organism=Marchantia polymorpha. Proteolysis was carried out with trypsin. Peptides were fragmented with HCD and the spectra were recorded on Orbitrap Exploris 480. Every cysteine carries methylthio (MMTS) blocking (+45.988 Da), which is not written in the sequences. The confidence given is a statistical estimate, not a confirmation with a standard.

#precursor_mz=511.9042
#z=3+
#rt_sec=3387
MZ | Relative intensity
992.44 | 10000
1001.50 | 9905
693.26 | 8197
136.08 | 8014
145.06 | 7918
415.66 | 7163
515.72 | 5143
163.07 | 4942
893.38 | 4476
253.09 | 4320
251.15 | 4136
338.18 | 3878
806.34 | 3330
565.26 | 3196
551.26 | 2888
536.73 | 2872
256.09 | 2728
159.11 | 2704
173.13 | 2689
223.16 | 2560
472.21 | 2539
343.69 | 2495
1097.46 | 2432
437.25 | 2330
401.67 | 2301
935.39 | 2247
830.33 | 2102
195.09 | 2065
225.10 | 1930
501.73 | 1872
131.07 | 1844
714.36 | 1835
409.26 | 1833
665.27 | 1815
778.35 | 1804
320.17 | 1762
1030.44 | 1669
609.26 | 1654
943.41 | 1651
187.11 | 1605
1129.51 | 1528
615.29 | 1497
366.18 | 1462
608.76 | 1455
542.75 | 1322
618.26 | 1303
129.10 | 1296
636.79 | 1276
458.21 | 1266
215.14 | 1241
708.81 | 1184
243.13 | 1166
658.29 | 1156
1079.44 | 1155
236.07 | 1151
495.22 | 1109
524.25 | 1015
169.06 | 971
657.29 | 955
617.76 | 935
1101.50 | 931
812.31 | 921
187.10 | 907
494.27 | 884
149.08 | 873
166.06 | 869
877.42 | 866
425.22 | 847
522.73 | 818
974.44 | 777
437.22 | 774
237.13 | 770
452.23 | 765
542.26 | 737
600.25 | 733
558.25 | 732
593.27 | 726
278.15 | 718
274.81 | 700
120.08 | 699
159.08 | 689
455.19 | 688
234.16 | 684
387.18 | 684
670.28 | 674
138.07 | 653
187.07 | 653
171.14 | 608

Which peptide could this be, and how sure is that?
VSLHGGYYDHIEGS [very high]

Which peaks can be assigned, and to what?
136.08  Imm-Y
145.06  y2-18
159.11  a2
163.07  y2
187.11  b2
320.17  SLH-18 internal
338.18  SLH internal
366.18  DHI internal
387.18  y4-18
401.67  y7-18^2+
409.26  a4
437.22  HIEG internal
437.25  b4
494.27  b5
495.22  DHIE internal
524.25  y5-18
542.26  y5
565.26  b10^2+
608.76  y11-18^2+
609.26  y11-18^2+ iso1
617.76  y11^2+
618.26  y11^2+ iso1
657.29  y6
708.81  y13-18^2+
714.36  b7
877.42  b8
974.44  b9-18
992.44  b9
1079.44  y10-18
1097.46  y10
1129.51  b10

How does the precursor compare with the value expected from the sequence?
Theoretical m/z 511.9038; mass error +0.8 ppm.

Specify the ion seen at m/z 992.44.
The signal at m/z 992.44 is annotated b9: the first 9 residues (VSLHGGYYD), charge 1+.

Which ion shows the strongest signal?
The signal at m/z 992.44 corresponds to b9, namely the first 9 residues (VSLHGGYYD), charge 1+.